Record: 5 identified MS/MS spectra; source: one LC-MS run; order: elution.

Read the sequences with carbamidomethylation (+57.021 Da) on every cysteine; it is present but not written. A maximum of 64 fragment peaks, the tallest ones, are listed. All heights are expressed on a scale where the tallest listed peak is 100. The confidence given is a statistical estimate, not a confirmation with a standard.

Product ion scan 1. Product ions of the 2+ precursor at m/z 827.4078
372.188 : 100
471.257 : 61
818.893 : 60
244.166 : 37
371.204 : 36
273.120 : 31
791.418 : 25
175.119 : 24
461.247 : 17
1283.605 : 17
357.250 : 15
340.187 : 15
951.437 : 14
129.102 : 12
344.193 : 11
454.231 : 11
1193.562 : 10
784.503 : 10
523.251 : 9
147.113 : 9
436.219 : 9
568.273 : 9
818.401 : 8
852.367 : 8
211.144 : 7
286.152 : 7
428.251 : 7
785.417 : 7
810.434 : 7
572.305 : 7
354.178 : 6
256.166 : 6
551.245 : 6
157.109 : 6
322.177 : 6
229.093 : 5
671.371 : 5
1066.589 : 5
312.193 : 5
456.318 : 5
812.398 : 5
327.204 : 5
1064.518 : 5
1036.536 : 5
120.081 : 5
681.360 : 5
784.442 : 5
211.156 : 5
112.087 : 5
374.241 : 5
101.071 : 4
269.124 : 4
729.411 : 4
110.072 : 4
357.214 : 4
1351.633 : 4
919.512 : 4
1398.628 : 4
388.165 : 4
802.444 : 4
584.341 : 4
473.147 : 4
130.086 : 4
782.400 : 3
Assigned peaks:
mz,ion
175.119,y1 +R
461.247,y4 +SAQ
802.444,y7 +VIE
1036.536,y9 +SF
1283.605,y11 +CS
1398.628,y12 +D
371.204,b3 +RVD
852.367,b7
951.437,b8 +V
1064.518,b9 +I
1193.562,b10 +E
1351.633,b12 +SA
157.109,y1-H2O
286.152,y2-NH3
785.417,y7-NH3
354.178,b3-NH3
818.401,parent-H2O(2+)
818.893,parent-NH3(2+)
101.071,imm Q
112.087,imm R-NH3
120.081,imm F
Shortlist:
* RVDCSSFVIESAQR (99%)

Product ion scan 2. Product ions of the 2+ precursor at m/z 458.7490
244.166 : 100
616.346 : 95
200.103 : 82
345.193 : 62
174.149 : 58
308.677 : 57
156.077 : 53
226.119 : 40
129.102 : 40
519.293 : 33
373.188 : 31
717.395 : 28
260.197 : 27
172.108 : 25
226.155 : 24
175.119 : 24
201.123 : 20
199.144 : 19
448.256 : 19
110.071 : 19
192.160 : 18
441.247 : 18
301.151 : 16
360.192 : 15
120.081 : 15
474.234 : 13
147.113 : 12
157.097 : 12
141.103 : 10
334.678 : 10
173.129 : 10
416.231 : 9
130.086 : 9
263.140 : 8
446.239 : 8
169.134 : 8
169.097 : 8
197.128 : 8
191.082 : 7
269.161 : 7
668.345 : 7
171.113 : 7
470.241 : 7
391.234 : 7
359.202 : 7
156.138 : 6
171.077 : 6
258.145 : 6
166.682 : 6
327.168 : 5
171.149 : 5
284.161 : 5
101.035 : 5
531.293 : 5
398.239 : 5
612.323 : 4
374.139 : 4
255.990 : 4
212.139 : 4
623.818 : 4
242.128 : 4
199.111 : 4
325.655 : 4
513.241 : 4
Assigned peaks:
mz,ion
147.113,y1 +K
244.166,y2 +P
391.234,y3 +F
448.256,y4 +G
519.293,y5 +A
616.346,y6 +P
308.677,y6(2+)
717.395,y7 +T
359.202,y7(2+)
101.035,b1 +[Carbamyl]-G
200.103,b2 +V
301.151,b3 +T
129.102,y1-H2O
130.086,y1-NH3
226.155,y2-H2O
172.108,a2
141.103,PA-CO internal
169.097,PA internal
173.129,VT-CO internal
201.123,VT internal
226.119,PAG internal
327.168,TPAG internal
373.188,PAGF internal
470.241,PAGFP internal
120.081,imm F
Shortlist:
* [Carbamyl]-GVTPAGFPK (99%)

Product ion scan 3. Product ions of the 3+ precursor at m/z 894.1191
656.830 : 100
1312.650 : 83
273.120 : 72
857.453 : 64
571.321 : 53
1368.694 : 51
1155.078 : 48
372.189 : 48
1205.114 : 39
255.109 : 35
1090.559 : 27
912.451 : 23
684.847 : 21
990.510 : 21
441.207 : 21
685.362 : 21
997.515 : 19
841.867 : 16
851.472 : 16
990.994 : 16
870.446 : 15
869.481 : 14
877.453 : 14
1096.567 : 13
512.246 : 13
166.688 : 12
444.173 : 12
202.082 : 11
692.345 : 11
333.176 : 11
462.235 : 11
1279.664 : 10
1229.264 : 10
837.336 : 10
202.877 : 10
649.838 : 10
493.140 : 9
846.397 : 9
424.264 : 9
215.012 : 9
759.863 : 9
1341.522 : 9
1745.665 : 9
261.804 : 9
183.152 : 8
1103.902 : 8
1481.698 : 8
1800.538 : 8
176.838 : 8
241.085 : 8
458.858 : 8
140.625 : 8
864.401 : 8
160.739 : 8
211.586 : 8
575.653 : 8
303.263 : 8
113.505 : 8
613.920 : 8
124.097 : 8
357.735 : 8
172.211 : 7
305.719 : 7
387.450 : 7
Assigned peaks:
mz,ion
571.321,y5
685.362,y6 +N
869.481,y8 +LA
1312.650,y13
656.830,y13(2+)
692.345,y14(2+) +A
912.451,y18(2+)
990.510,y19(2+) +R
1090.559,y21(2+) +SL
1155.078,y22(2+) +E
202.082,b2 +[Carbamyl]-AS
273.120,b3 +A
372.189,b4 +V
857.453,b8
1368.694,b13
684.847,b13(2+)
255.109,b3-H2O
441.207,PSQQ internal
444.173,PSGSD internal
512.246,PSQQA internal
Shortlist:
* [Carbamyl]-ASAVESLRPSQQAPSGSDLANPQAQK (90%)

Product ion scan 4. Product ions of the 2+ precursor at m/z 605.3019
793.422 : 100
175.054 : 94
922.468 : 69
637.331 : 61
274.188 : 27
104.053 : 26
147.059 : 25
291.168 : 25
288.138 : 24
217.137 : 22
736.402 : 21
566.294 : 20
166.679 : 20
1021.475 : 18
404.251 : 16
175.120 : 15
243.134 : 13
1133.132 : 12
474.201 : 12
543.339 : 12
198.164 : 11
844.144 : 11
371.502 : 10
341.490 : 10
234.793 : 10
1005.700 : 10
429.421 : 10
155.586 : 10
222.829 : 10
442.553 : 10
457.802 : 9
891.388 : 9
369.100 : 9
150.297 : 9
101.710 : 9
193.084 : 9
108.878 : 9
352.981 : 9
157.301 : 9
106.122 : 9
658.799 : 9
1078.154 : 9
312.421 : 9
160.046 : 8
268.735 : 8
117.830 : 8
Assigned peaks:
mz,ion
175.120,y1 +R
274.188,y2 +V
566.294,y4 +YE
637.331,y5 +A
736.402,y6 +V
793.422,y7 +G
922.468,y8 +E
175.054,b1 +[Carbamyl]-M
288.138,b2 +I
474.201,b4 +EG
147.059,a1
243.134,IE internal
104.053,imm M
Shortlist:
* [Carbamyl]-MIEGVAYEVR (99%)

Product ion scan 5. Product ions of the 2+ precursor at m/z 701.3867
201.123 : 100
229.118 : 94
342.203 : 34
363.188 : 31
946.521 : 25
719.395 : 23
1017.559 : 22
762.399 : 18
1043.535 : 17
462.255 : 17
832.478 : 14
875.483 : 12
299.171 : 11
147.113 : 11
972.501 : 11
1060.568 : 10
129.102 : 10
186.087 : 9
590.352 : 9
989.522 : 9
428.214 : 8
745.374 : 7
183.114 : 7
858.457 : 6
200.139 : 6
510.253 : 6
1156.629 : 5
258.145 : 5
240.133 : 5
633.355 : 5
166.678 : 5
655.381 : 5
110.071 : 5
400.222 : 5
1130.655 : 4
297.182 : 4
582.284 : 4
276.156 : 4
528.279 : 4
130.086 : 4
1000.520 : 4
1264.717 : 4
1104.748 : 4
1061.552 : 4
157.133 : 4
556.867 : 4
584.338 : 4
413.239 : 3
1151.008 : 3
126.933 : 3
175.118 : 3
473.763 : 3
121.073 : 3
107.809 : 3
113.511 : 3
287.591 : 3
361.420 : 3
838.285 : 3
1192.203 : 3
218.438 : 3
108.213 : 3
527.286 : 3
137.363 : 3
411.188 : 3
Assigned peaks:
mz,ion
147.113,y1 +K
276.156,y2 +E
363.188,y3 +S
462.255,y4 +V
633.355,y5 +K[Carbamyl]
762.399,y6 +E
875.483,y7 +I
989.522,y8 +N
1060.568,y9 +A
229.118,b2 +DL
342.203,b3 +L
413.239,b4 +A
527.286,b5 +N
129.102,y1-H2O
130.086,y1-NH3
258.145,y2-H2O
745.374,y6-NH3
858.457,y7-NH3
972.501,y8-NH3
1043.535,y9-NH3
1156.629,y10-NH3
510.253,b5-NH3
201.123,a2
186.087,AN internal
299.171,LAN internal
400.222,EK[Carbamyl]V internal
428.214,ANIE internal
528.279,NIEK[Carbamyl] internal
Shortlist:
* DLLANIEK[Carbamyl]VSEK (99%)

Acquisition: Species of origin: Homo sapiens. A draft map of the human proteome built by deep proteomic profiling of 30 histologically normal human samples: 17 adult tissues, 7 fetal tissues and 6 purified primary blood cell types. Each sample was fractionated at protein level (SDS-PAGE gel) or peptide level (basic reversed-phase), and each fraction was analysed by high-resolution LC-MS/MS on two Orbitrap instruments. Digestion protease: trypsin. The technique used to fragment the peptides was HCD.